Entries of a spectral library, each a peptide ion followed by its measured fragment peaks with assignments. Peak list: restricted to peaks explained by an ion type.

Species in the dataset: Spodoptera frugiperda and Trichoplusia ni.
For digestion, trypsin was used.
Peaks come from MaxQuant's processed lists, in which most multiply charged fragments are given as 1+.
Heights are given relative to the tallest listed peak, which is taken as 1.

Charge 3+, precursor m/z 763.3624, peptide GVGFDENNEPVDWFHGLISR
1437.724=0.12 y12-H2O / 1326.693=1.00 y11
1229.637=0.04 y10 / 1130.570=0.39 y9
1015.545=0.36 y8 / 829.467=0.31 y7
682.398=0.49 y6 / 615.325=0.03 y10²⁺
545.340=0.37 y5 / 488.317=0.05 y4
375.234=0.09 y3 / 359.118=0.03 int. DEN
358.134=0.05 int. ENN / 341.107=0.06 int. DEN-H2O
340.124=0.03 int. ENN-H2O / 333.191=0.08 y6-NH3²⁺
320.123=0.11 int. GFD / 312.155=0.16 int. PVD
263.102=0.06 int. FD / 262.151=0.11 y2
245.076=0.10 int. DE / 244.092=0.08 int. EN
229.092=0.08 int. NN / 227.175=0.03 int. LI
226.082=0.05 int. EN-H2O / 217.081=0.04 int. DE-CO
216.097=0.05 int. EN-CO / 214.118=0.17 b3
205.097=0.10 int. GF / 201.123=0.14 int. IS
199.180=0.04 int. LI-CO / 197.128=0.05 int. PV
177.102=0.28 int. GF-CO / 175.119=0.16 y1
173.128=0.07 int. IS-CO / 169.133=0.12 int. PV-CO
159.091=0.10 imm(W) / 158.090=0.03 y1-NH3
157.097=0.22 b2 / 129.102=0.65 a2
120.081=0.58 imm(F) / 110.071=0.14 imm(H)
Confidence: almost certain, 99%

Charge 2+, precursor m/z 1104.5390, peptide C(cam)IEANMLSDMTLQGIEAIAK
1489.794=0.16 y14 / 1376.712=0.22 y13
1289.673=0.08 y12 / 1174.642=0.04 y11
1043.612=0.11 y10 / 812.455=0.08 y8-NH3
719.283=0.11 b6 / 702.259=0.11 b6-NH3
701.418=0.27 y7 / 644.402=0.05 y6
588.245=0.09 b5 / 571.217=0.13 b5-NH3
531.315=0.18 y5 / 474.200=0.14 b4
403.163=0.46 b3 / 402.271=0.17 y4
371.192=0.10 int. GIEA / 331.234=0.10 y3
317.128=0.06 int. ANM / 315.131=0.13 int. EAN
314.169=0.09 int. IEA / 297.120=0.09 int. EAN-H2O
274.121=0.49 b2 / 246.127=1.00 a2
246.092=0.05 int. NM / 243.134=0.09 int. IE
218.150=0.25 y2 / 201.121=0.05 y2-NH3
201.086=0.05 int. EA / 200.139=0.05 y2-H2O
186.087=0.07 int. AN / 147.113=0.12 y1
133.043=0.16 a1 / 130.086=0.05 y1-NH3
129.102=0.13 y1-H2O
Confidence: almost certain, 99%

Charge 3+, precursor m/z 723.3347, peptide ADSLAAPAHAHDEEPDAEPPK
1781.811=0.14 y17 / 1639.736=0.25 y15
1471.645=0.08 y13 / 1263.542=0.11 y11
1126.486=0.04 y10 / 855.889=0.05 y16²⁺
753.385=0.07 y7 / 629.280=0.03 int. PAHAHD
541.299=0.04 y5 / 458.224=0.04 b5
387.189=0.04 b4 / 377.193=0.06 y7²⁺
369.178=0.07 b4-H2O / 341.218=1.00 y3
323.208=0.06 y3-H2O / 306.156=0.03 int. PAH
298.140=0.06 int. AEP / 274.103=0.23 b3
272.160=0.08 int. SLA / 256.093=0.20 b3-H2O
254.150=0.04 int. SLA-H2O / 244.166=0.21 y2
226.155=0.06 y2-H2O / 209.104=0.05 int. AH
203.066=0.03 int. DS / 201.123=0.10 int. SL
187.071=0.20 b2 / 173.129=0.16 int. SL-CO
159.076=0.08 a2 / 147.113=0.10 y1
130.087=0.06 y1-NH3 / 129.102=0.11 y1-H2O
110.072=0.11 imm(H)
Confidence: almost certain, 99%